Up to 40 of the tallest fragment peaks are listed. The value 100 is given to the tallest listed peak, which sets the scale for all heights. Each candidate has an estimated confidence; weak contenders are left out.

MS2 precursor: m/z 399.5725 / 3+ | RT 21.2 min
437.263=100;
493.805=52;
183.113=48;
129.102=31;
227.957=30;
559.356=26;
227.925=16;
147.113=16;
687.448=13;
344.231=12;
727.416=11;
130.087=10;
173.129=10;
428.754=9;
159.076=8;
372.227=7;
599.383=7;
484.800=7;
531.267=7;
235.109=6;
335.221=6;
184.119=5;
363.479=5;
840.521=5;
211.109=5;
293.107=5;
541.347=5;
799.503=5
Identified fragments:
y(1) +K: 147.11
y(5): 559.36
y(6) +K: 687.45
y(6)^2: 344.23
y(8)^2 +GE: 437.26
y(9)^2 +L: 493.81
b(2) +(-17.03)-QV: 211.11
y(1)-H2O: 129.10
y(1)-NH3: 130.09
y(8)-NH3^2: 428.75
y(9)-H2O^2: 484.80
a(2): 183.11
a(2) iso1: 184.12
Peptide candidates:
#1 (-17.03)-QVLGEKGKNIK 0.99
Chemical formula: C53H93N15O16
Mass error: +2.7 ppm
Intensity explained: 72%
Bonds covered: 5 of 10
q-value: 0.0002
Measured neutral mass: 1195.696 Da

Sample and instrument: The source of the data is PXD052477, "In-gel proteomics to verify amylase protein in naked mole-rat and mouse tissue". Species listed for the study: Mus musculus and Heterocephalus glaber. Conditions of this sample: extract: in-gel tryptic digest. The digestion used trypsin. Mass spectrometer: Orbitrap Exploris 480. Fragmentation method: HCD.